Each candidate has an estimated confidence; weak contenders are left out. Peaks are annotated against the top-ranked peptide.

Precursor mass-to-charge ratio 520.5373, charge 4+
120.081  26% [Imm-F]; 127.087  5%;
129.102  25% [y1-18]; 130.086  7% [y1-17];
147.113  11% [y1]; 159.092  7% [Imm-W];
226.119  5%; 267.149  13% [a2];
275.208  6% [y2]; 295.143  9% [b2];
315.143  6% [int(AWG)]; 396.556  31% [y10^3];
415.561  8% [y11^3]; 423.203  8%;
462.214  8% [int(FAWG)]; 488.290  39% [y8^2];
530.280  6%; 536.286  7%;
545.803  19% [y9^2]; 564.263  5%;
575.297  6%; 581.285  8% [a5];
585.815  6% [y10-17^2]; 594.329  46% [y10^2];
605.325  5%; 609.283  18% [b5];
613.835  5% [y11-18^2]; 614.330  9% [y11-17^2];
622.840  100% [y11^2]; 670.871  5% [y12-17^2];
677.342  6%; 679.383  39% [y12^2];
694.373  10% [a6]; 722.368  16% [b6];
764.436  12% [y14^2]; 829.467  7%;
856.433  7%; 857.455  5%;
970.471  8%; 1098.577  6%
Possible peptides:
1) FFAWGLLGPDYRGPLNKK, probability 99%
Modified residues: none
Monoisotopic mass: 2078.1102 Da
Precursor mass error: +4.8 ppm
Share of listed intensity explained: 85%
Cleavages seen: 10 of 17
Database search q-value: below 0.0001
Source protein: Lipolytic protein G-D-S-L family (Amuc_0455, B2UNI1)
Protein's organism: Akkermansia muciniphila
Stretches of unproven order: A3-W4, Y11-N16

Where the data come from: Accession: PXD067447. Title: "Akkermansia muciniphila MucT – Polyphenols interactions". The sample was obtained from Akkermansia muciniphila ATCC BAA-835. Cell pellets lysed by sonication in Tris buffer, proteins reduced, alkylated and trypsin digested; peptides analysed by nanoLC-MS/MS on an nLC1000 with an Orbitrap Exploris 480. Recorded for this sample: strain: MucT (ATCC BAA-835); material: cells; medium: basal medium; treatment: vehicle control; time: 21 h. The proteins were cleaved with trypsin. MS/MS on Orbitrap Exploris 480, fragmentation by HCD.